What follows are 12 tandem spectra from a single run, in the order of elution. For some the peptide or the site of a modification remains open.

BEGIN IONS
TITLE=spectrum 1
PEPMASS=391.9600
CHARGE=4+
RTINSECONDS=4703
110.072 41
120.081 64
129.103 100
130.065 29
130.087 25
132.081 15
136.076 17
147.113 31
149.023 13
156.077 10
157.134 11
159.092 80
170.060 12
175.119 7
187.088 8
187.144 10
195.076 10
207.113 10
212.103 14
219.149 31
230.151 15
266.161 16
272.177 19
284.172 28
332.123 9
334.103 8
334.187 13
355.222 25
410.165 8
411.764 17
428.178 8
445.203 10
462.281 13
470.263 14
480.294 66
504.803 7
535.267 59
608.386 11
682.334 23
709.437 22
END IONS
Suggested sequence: NPDTQWITKPVHK at M+1
Probability: 0.60
Close rivals: NPDTQ[Deamidated]WITKPVHK (0.25)
The 1 Da shift has two readings: isotope or deamidation.
Taxon: Homo sapiens
Precursor neutral mass: 1563.811 Da (M+1 peak)
Fragment ions (first sequence): 129.10 [y1-18]; 159.09 [W immonium]; 480.29 [y4]; 110.07 [H immonium]; 147.11 [y1]; 284.17 [y2]; 130.09 [y1-17]; 355.22 [y6(2+)]; 709.44 [y6]; 411.76 [y7(2+)]; 266.16 [y2-18]; 230.15 [internal TK]; 212.10 [b2]; 462.28 [y4-18]; 334.19 [internal PVH]; 608.39 [y5]; 195.08 [b2-17]; 410.17 [b4-18]; 428.18 [b4]; 504.80 [y8(2+)]

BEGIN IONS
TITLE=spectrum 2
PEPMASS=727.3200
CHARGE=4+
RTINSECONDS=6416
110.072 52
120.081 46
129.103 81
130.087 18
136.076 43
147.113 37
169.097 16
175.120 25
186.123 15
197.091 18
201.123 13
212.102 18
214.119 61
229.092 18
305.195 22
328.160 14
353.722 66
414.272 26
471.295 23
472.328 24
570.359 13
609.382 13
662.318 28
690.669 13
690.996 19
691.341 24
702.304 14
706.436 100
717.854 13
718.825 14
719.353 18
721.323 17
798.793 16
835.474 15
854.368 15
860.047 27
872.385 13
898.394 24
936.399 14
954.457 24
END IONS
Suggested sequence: VNNPDN[Deamidated]HAHYTEADDDDFEPHAIIR
Probability: 0.75
Close rivals: VNN[Deamidated]PDNHAHYTEADDDDFEPHAIIR (0.05); VNNPDNHAHYTEADDDDFEPHAIIR at M+1 (0.05)
Taxon: Homo sapiens
Precursor neutral mass: 2905.251 Da
Fragment ions (first sequence): 706.44 [y6]; 353.72 [y6(2+)]; 214.12 [b2]; 110.07 [H immonium]; 120.08 [F immonium]; 136.08 [Y immonium]; 175.12 [y1]; 472.33 [y4]; 898.39 [y23(3+)]; 305.20 [y5(2+)]; 212.10 [internal NP]; 229.09 [internal NN]; 197.09 [b2-17]; 835.47 [y7]; 186.12 [a2]; 936.40 [y24(3+)]; 328.16 [b3]; 609.38 [y5]; 872.39 [y15(2+)]

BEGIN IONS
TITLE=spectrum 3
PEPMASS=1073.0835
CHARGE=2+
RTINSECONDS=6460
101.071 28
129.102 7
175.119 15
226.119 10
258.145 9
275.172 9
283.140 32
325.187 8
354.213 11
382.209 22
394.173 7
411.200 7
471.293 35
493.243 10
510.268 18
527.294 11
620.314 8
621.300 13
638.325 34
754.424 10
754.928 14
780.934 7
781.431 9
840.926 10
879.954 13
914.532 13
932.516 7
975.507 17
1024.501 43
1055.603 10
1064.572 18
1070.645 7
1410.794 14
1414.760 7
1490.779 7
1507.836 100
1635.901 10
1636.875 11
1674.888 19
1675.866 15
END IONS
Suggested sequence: GPQVQQPPPSNRFLQPVQK
Probability: 0.90
Modifications: none
Formula: C96H153N29O27
Calculated monoisotopic mass: 2144.1491 Da
Mass error: +1.6 ppm
Taxon: Homo sapiens
Precursor neutral mass: 2144.152 Da
Order not fixed by the main ion series: G1-Q3, P8-Q15, P16-V17, Q18-K19
Fragment ions: 1507.84 [y13]; 471.29 [y4]; 638.33 [b6]; 283.14 [b3]; 101.07 [Q immonium]; 382.21 [b4]; 1674.89 [b15]; 1064.57 [p-17(2+)]; 510.27 [b5]; 754.93 [y13(2+) isotope]; 1410.79 [y12]; 621.30 [b6-17]; 354.21 [a4]; 493.24 [b5-17]; 754.42 [y13(2+)]; 1635.90 [y14]; 226.12 [internal PQ]; 258.15 [y2-17]; 275.17 [y2]; 325.19 [internal PQV]; 620.31 [b6-18]; 129.10 [y1-18]

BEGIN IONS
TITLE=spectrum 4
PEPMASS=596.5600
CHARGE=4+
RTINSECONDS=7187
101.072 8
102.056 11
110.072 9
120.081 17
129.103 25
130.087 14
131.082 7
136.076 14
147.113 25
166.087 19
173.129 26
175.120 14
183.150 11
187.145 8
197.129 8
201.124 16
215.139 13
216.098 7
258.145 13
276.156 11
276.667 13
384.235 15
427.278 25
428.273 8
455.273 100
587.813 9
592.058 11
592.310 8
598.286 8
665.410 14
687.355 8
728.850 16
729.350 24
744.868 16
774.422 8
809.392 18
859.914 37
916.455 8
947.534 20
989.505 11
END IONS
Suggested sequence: RGLGAPLTEDQQNRLSEEIEK
Probability: 0.90
Modifications: none
Formula: C99H167N31O37
Calculated monoisotopic mass: 2382.2139 Da
Mass error: -1.3 ppm
Taxon: Homo sapiens
Precursor neutral mass: 2382.211 Da
Order not fixed by the main ion series: R1-G4, Q11-I19
Fragment ions: 455.27 [b5]; 859.91 [y14(2+)]; 173.13 [internal LS-28]; 129.10 [y1-18]; 147.11 [y1]; 427.28 [a5]; 809.39 [y13(2+)]; 744.87 [y12(2+)]; 201.12 [internal LS]; 384.24 [b4]; 665.41 [b7]; 130.09 [y1-17]; 276.67 [b6(2+)]; 215.14 [internal LT]; 258.15 [y2-18]; 276.16 [y2]; 102.06 [E immonium]; 592.06 [p-18(4+)]; 101.07 [Q immonium]; 916.46 [y15(2+)]; 687.36 [y11(2+)]; 197.13 [internal LT-18]; 592.31 [p-17(4+)]; 187.15 [internal LT-28]

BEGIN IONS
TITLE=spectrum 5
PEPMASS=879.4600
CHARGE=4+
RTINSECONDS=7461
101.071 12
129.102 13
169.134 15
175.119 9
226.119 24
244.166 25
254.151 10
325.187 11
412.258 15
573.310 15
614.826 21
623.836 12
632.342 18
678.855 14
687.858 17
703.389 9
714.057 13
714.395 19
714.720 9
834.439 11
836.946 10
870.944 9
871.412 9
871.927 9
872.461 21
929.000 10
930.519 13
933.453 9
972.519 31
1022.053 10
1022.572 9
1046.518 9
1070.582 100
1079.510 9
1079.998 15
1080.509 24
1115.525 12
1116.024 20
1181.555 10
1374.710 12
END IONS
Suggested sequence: PQVQLHVQSQTQPVSLANTQPRGPPASSPAPAPK at M+1
Probability: 0.90
Modifications: none
Formula: C153H249N47O48
Calculated monoisotopic mass: 3512.8488 Da
Taxon: Homo sapiens
Precursor neutral mass: 3513.811 Da (M+1 peak)
Order not fixed by the main ion series: P1-Q2, Q4-H6, V7-Q8, S9-Q10, N18-A30, P31-A32, P33-K34
Fragment ions: 1070.58 [y22(2+)]; 972.52 [y20(2+)]; 244.17 [y2]; 226.12 [b2]; 872.46 [y18(2+)]; 614.83 [b11-18(2+)]; 714.40 [y22(3+) isotope]; 687.86 [b12(2+)]; 412.26 [y4]; 573.31 [b10(2+)]; 678.86 [b12-18(2+)]; 714.06 [y22(3+)]; 930.52 [b8]; 129.10 [y1-18]; 623.84 [b11(2+)]; 101.07 [Q immonium]; 1374.71 [b12]; 325.19 [b3]; 1022.05 [y21(2+)]; 836.95 [y17(2+)]; 929.00 [y19(2+)]; 703.39 [b6]

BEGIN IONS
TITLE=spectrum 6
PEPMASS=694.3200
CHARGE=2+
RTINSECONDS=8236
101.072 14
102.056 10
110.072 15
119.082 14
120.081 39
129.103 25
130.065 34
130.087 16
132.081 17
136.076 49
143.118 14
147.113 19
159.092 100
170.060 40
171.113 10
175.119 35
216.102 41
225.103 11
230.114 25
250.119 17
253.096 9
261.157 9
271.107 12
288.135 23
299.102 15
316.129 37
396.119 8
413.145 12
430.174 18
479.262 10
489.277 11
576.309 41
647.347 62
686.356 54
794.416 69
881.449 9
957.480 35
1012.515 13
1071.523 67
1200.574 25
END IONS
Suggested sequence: WENYFASTVNR at M+1
Probability: 0.90
Modifications: none
Formula: C63H87N17O19
Calculated monoisotopic mass: 1385.6364 Da
Taxon: Homo sapiens
Precursor neutral mass: 1386.625 Da (M+1 peak)
Order not fixed by the main ion series: T8-N10
Fragment ions: 159.09 [W immonium]; 794.42 [y7]; 1071.52 [y9]; 647.35 [y6]; 136.08 [Y immonium]; 576.31 [y5]; 120.08 [F immonium]; 316.13 [b2]; 957.48 [y8]; 175.12 [y1]; 1200.57 [y10]; 288.14 [a2]; 430.17 [b3]; 413.15 [b3-17]; 489.28 [y4]; 102.06 [E immonium]

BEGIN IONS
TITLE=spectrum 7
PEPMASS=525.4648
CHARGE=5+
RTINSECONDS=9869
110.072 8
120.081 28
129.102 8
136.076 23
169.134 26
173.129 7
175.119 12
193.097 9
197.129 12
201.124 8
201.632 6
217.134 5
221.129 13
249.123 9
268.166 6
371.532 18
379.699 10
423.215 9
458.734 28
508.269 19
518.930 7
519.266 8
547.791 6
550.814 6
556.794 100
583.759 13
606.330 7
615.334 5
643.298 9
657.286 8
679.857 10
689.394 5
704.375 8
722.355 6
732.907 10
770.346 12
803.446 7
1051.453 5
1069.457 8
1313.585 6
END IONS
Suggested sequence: FNEEHIPDSPFVVPVASPSGDARR
Probability: 0.99
Modifications: none
Formula: C116H175N33O37
Calculated monoisotopic mass: 2622.2827 Da
Mass error: +1.9 ppm
Taxon: Homo sapiens
Precursor neutral mass: 2622.288 Da
Order not fixed by the main ion series: F1-I6, P7-S9, P18-D21, A22-R23
Fragment ions: 556.79 [y11(2+)]; 120.08 [F immonium]; 458.73 [y9(2+)]; 169.13 [internal VP-28]; 508.27 [y10(2+)]; 371.53 [y11(3+)]; 583.76 [b10(2+)]; 197.13 [internal VP]; 175.12 [y1]; 770.35 [b6]; 379.70 [y7(2+)]; 423.22 [y8(2+)]; 110.07 [H immonium]; 1069.46 [b9]; 606.33 [y12(2+)]; 201.63 [y3(2+)]; 1313.59 [b11]; 268.17 [internal PVA]; 547.79 [y11-18(2+)]; 1051.45 [b9-18]

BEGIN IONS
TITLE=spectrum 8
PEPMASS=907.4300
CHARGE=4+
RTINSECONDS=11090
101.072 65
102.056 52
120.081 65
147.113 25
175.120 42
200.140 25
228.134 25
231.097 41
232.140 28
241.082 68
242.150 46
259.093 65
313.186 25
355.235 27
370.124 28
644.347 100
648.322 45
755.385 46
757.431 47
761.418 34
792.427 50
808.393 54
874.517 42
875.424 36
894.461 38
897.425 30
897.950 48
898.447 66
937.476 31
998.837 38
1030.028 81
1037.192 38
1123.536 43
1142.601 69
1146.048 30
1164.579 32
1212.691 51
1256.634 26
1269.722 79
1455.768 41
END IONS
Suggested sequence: EEEEDGQEGSIHNLPLVTSQRPFYDGPMPTPR at M+1
Probability: 0.60
Precursor neutral mass: 3625.691 Da (M+1 peak)
Fragment ions: 1030.03 [y18(2+)]; 241.08 [b2-18]; 120.08 [F immonium]; 101.07 [Q immonium]; 259.09 [b2]; 102.06 [a1]; 755.39 [y7]; 175.12 [y1]; 231.10 [a2]; 998.84 [y27(3+)]; 875.42 [y15(2+)]; 370.12 [b3-18]

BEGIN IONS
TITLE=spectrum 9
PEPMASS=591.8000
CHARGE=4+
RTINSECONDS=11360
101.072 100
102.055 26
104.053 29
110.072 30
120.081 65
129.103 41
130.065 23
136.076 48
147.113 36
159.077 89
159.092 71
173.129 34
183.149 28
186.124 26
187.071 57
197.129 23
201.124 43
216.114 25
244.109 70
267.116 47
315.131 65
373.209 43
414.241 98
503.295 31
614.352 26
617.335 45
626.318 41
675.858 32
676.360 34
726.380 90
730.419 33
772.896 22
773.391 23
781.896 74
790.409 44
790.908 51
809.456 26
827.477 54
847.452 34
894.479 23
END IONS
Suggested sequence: DAQIGWIQ[Deamidated]TVEDLHERVPEK
Probability: 0.85
Close rivals: DAQIGWIQTVEDLHERVPEK at M+1 (0.10)
Modifications: deamidation on Q8
Formula: C104H162N28O35
Calculated monoisotopic mass: 2363.1757 Da
Mass error: -2.0 ppm
Taxon: Homo sapiens
Precursor neutral mass: 2363.171 Da
Order not fixed by the main ion series: D1-A2, I4-W6, E11-L13, H14-V17, P18-E19
Fragment ions (first sequence): 101.07 [Q immonium]; 726.38 [y12(2+)]; 159.08 [a2]; 781.90 [y13-18(2+)]; 159.09 [W immonium]; 244.11 [internal GW]; 315.13 [b3]; 187.07 [b2]; 790.91 [y13(2+)]; 201.12 [internal TV]; 373.21 [y3]; 129.10 [y1-18]; 626.32 [y10(2+)]; 147.11 [y1]; 173.13 [internal TV-28]; 676.36 [y11(2+) isotope]; 847.45 [y14(2+)]; 675.86 [y11(2+)]; 110.07 [H immonium]; 102.06 [E immonium]; 216.11 [internal GW-28]; 197.13 [internal VP]; 894.48 [y7]

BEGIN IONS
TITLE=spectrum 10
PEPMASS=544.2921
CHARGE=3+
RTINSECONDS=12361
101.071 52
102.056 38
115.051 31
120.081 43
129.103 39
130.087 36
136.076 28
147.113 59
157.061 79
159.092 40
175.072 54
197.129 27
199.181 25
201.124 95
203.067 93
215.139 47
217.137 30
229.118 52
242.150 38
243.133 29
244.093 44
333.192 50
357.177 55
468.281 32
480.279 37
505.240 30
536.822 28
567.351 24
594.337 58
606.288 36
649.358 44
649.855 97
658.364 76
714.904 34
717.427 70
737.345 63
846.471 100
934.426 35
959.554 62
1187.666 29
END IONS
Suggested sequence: SDIQDLLESVRLDK
Probability: 0.99
Modifications: none
Formula: C69H119N19O26
Calculated monoisotopic mass: 1629.8574 Da
Mass error: -1.8 ppm
Taxon: Homo sapiens
Precursor neutral mass: 1629.854 Da
Order not fixed by the main ion series: S1-D2, S9-D13
Fragment ions: 846.47 [y7]; 649.86 [y11-17(2+)]; 201.12 [internal DI-28]; 203.07 [b2]; 658.36 [y11(2+)]; 717.43 [y6]; 959.55 [y8]; 147.11 [y1]; 594.34 [y10(2+)]; 357.18 [internal DIQ]; 175.07 [a2]; 101.07 [Q immonium]; 229.12 [internal DI]; 215.14 [internal LE-28]; 649.36 [y11-18(2+)]; 244.09 [internal QD]; 129.10 [y1-18]; 242.15 [internal IQ]; 102.06 [E immonium]; 480.28 [y8(2+)]; 130.09 [y1-17]; 714.90 [y12(2+)]; 243.13 [internal LE]; 1187.67 [y10]; 536.82 [y9(2+)]

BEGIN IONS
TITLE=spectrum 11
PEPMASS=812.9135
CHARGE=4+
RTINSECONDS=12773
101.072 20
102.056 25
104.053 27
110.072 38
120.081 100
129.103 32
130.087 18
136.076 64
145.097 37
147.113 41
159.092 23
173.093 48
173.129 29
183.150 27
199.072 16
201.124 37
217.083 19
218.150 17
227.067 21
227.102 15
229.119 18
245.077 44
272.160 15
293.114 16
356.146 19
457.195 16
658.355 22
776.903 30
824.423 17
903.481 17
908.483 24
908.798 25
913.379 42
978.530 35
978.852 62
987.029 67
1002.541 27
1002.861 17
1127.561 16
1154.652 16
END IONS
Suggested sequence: EDAPIGPHLQSMPSEQIRNQLTAMSSVLAK
Probability: 0.60
Precursor neutral mass: 3247.625 Da
Fragment ions: 987.03 [y18(2+)]; 245.08 [b2]; 147.11 [y1]; 110.07 [H immonium]; 201.12 [y2-17]; 129.10 [y1-18]; 104.05 [M immonium]; 102.06 [a1]; 658.36 [y18(3+)]; 227.07 [b2-18]; 101.07 [Q immonium]; 217.08 [a2]; 130.09 [y1-17]; 218.15 [y2]

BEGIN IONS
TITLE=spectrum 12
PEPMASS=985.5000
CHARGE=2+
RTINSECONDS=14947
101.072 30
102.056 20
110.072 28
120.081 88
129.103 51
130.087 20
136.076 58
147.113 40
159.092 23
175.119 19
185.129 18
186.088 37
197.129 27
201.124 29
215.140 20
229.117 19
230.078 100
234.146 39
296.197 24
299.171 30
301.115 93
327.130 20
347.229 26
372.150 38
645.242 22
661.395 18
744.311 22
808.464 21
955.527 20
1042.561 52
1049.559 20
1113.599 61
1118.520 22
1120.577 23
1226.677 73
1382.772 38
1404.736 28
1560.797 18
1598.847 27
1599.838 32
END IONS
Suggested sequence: N[Deamidated]NAASEGVLASFFNSLLSK
Probability: 0.60
Close rivals: NN[Deamidated]AASEGVLASFFNSLLSK (0.35)
These differ only in where the modification sits.
Taxon: Homo sapiens
Precursor neutral mass: 1968.985 Da
Fragment ions (first sequence): 230.08 [b2]; 301.12 [b3]; 120.08 [F immonium]; 1226.68 [y11]; 1113.60 [y10]; 1042.56 [y9]; 129.10 [y1-18]; 147.11 [y1]; 234.15 [y2]; 372.15 [b4]; 1382.77 [y13]; 186.09 [internal NA]; 1599.84 [y15 isotope]; 201.12 [internal SL]; 1598.85 [y15]; 347.23 [y3]; 645.24 [b7]; 744.31 [b8]; 808.46 [y7]; 130.09 [y1-17]; 955.53 [y8]; 102.06 [E immonium]; 661.40 [y6]; 185.13 [internal LA]

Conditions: Sampled organism(s): Homo sapiens. Sample conditions: material: cells; extract: HLA class I bound peptides (immunoprecipitation); fraction: SCX fraction 2. Fragmentation mode: HCD.